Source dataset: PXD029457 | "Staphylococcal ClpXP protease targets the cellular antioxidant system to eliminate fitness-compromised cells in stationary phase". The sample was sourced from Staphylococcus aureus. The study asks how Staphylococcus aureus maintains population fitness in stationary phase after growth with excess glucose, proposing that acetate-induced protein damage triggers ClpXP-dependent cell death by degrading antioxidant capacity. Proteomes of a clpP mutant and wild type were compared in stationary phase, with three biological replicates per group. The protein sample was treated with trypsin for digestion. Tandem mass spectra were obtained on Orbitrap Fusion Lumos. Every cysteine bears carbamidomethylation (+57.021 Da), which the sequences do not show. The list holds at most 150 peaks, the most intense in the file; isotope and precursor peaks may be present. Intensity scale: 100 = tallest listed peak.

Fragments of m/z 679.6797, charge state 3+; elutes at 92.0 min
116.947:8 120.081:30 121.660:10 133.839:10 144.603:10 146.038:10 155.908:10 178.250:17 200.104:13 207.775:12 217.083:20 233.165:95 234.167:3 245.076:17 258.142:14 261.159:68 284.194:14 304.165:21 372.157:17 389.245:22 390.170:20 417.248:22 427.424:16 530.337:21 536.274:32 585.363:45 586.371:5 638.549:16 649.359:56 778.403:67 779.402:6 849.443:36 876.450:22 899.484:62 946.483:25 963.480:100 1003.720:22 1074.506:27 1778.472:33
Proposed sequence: IFVGLTDEAQNAEIM(+15.99)IEK
Match confidence: 0.99
Modified residues: oxidation on M15
Mass error: +1.8 ppm
Protein's organism: Staphylococcus aureus
Ions assigned:
* 389.25 = y3
* 536.27 = y4
* 649.36 = y5
* 778.40 = y6
* 849.44 = y7
* 963.48 = y8
* 261.16 = b2
* 417.25 = b4
* 530.34 = b5
* 946.48 = b9
* 258.14 = y2-H2O
* 585.36 = y5-CH4SO
* 899.48 = y8-CH4SO
* 1074.51 = y9-NH3
* 233.17 = a2
* 200.10 = int(AQ)
* 217.08 = int(TD)
* 245.08 = int(DE)
* 304.17 = int(FVG)
* 372.16 = int(EIM(+15.99)-H2O)
* 390.17 = int(EIM(+15.99))
* 120.08 = F immonium
* 234.17 = a2 13C
* 586.37 = y5-CH4SO 13C
* 779.40 = y6 13C